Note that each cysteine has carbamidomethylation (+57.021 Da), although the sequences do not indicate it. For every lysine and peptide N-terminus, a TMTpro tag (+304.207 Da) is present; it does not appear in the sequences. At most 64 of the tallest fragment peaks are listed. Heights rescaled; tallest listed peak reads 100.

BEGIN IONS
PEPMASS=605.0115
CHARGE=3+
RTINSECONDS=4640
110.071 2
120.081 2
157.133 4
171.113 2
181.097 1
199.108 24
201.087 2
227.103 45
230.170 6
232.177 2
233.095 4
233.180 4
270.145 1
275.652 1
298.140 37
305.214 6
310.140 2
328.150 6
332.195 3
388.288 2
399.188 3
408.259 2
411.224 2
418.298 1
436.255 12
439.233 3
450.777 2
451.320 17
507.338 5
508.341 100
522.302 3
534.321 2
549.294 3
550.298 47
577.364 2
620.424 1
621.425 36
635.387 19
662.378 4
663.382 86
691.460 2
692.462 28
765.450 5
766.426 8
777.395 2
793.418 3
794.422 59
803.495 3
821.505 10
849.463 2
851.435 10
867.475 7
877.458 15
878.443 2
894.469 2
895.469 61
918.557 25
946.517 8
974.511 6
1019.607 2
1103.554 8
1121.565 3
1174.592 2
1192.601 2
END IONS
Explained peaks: 451.320 (y1+) | 508.341 (y2+) | 621.425 (y3+) | 692.462 (y4+) | 821.505 (y5+) | 918.557 (y6+) | 1019.607 (y7+) | 436.255 (b1+) | 550.298 (b2+) | 663.382 (b3+) | 794.422 (b4+) | 895.469 (b5+) | 1121.565 (b7+) | 1192.601 (b8+) | 803.495 (y5-H2O+) | 450.777 (y6-H2O++) | 777.395 (b4-NH3+) | 877.458 (b5-H2O+) | 878.443 (b5-NH3+) | 974.511 (b6-H2O+) | 1103.554 (b7-H2O+) | 1174.592 (b8-H2O+) | 408.259 (a1+) | 522.302 (a2+) | 635.387 (a3+) | 766.426 (a4+) | 867.475 (a5+) | 171.113 (internal-LG) | 181.097 (internal-TP-H2O) | 199.108 (internal-TP) | 201.087 (internal-EA) | 227.103 (internal-PE) | 233.095 (internal-MT) | 298.140 (internal-PEA) | 310.140 (internal-TPE-H2O) | 328.150 (internal-TPE) | 399.188 (internal-TPEA) | 411.224 (internal-PEAL) | 305.214 (intact tag)
First choice: MNLMTPEALGK
Assignment confidence: confident, 99%
Runners-up: none in contention
Mods: only the fixed ones; Elemental formula: C67[13C]14H139N15[15N]4O22S2; Precursor mass error: -0.4 ppm; Explained intensity: 90%; Cleavages seen: 10 of 10; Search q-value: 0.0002; Protein match: Exocyst complex component 8 (Exoc8, O54924); Position in protein: 569-579; Neutral mass: 1812.013 Da

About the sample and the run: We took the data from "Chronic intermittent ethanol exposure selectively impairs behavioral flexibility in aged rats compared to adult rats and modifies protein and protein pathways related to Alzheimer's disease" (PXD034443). Organism of origin: Rattus norvegicus. The sample: material: hippocampus; time: aged (70 weeks old at start); tmt mix: ethanol gavage and water gavage rats; fraction: 14. Enzyme used for proteolysis: trypsin. Spectra were acquired on Q Exactive HF.